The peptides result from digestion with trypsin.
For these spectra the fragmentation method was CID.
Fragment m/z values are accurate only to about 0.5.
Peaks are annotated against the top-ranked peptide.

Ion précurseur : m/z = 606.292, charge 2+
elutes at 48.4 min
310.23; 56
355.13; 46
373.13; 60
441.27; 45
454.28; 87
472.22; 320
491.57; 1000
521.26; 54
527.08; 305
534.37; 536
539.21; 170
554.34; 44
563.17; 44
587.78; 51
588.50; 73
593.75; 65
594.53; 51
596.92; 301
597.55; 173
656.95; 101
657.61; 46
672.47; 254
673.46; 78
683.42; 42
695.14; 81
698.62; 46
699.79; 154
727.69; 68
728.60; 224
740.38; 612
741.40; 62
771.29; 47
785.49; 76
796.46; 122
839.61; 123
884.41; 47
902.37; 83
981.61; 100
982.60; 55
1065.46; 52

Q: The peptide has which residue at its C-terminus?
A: K, that is, lysine.

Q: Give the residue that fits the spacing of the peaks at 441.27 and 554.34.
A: Gap 113.07: leucine or isoleucine (L/I), residue mass 113.08.

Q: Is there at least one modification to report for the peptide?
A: No, there is none to report.

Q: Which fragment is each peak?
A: 310.23: y2 | 441.27: y3 | 554.34: y4 | 683.42: y5 | 740.38: y6 | 839.61: y7 | 534.37: y9^2 | 373.13: b4 | 472.22: b5 | 771.29: b8 | 902.37: b9 | 1065.46: b10 | 355.13: b4-H2O | 454.28: b5-H2O | 884.41: b9-H2O | 596.92: precursor-H2O^2 | 741.40: y6 13C

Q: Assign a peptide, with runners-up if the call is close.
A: SGPMVGELMYK
Confidence: almost certain

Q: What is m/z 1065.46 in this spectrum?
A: Identity of m/z 1065.46: b10 - the first 10 residues (SGPMVGELMY), charge 1+.

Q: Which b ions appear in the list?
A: b4, b5, b8, b9 and b10.

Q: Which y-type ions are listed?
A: y2, y3, y4, y5, y6, y7 and y9.

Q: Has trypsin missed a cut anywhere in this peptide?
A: It has none.